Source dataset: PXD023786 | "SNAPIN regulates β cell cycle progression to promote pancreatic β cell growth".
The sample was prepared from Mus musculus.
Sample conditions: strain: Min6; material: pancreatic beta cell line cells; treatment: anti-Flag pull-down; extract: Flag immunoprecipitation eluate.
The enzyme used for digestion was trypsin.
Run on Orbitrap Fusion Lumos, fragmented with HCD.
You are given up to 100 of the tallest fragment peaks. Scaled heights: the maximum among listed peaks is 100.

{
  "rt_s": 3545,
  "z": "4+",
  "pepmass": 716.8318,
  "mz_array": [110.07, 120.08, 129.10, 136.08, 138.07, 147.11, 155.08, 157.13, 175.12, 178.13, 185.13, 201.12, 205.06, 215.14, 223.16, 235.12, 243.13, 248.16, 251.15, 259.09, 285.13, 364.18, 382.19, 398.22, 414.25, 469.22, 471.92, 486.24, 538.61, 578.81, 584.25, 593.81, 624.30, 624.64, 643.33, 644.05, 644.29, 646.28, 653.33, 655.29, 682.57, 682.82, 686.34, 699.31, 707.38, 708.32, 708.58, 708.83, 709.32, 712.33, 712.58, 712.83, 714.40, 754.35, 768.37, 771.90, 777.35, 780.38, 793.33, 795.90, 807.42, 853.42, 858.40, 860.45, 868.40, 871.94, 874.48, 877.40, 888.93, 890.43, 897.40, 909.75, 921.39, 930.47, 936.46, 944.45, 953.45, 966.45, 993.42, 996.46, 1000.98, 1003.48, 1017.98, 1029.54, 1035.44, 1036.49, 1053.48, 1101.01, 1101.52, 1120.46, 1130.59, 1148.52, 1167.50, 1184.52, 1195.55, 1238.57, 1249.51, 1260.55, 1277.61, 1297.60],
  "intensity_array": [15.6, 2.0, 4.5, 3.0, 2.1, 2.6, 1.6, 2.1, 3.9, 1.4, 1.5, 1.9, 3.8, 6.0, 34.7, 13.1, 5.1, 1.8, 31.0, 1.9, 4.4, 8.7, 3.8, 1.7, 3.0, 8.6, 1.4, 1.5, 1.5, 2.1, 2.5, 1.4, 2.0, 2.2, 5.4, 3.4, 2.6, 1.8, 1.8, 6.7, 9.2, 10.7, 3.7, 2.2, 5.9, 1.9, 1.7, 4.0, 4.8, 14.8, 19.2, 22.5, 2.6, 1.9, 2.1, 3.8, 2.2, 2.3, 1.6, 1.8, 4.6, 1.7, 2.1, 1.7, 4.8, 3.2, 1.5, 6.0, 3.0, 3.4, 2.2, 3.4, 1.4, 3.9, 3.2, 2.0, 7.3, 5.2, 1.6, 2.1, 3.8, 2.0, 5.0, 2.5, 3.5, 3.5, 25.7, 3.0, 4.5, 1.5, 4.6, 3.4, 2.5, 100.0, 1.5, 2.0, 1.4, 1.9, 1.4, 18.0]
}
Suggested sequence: HPGPSGMEAEEEAEKEEAEAQSRPLR - very strong, 99%
Elemental formula: C117H186N36O46S
Theoretical neutral mass: 2863.3043 Da
Error: -2.2 ppm
Matched intensity: 31%
Backbone bonds with an ion: 16 of 25
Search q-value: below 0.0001
Annotated peaks: 712.83 is p-NH3^4+ isotope, 712.58 is p-NH3^4+, 110.07 is Imm-H, 712.33 is p-H2O^4+, 235.12 is b2, 682.82 is y25^4+ isotope, 682.57 is y25^4+, 877.40 is y24^3+, 707.38 is y12^2+, 643.33 is y11^2+, 807.42 is y14^2+, 175.12 is y1, 771.90 is y13^2+, 1000.98 is y17^2+, 1036.49 is y18^2+, 644.05 is y23^4+, 909.75 is y25^3+, 871.94 is y15^2+, 936.46 is y16^2+, 1101.01 is y19^2+, 414.25 is y7^2+, 897.40 is b25^3+, 624.64 is y16^3+, 578.81 is y10^2+, 858.40 is y23^3+, 1238.57 is y22^2+, 646.28 is b7-H2O, 793.33 is b8, 993.42 is b10, 538.61 is y14^3+, 471.92 is y12^3+